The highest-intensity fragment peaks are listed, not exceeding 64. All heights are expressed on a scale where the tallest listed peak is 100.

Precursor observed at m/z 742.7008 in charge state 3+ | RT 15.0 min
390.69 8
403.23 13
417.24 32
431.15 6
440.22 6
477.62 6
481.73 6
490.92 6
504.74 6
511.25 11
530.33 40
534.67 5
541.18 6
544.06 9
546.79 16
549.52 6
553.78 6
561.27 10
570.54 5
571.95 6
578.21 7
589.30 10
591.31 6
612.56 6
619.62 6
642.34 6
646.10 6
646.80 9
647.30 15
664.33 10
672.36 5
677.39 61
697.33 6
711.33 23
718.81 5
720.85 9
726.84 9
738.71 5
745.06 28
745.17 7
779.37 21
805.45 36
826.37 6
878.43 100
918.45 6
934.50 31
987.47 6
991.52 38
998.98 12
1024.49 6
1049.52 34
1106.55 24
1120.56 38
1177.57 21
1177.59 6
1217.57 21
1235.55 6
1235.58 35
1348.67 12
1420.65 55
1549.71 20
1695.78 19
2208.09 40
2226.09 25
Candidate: unassigned
Observed mass: 2225.081 Da

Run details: Protease for the digest: trypsin. The measurements used timsTOF Pro as the mass spectrometer and CID for fragmentation.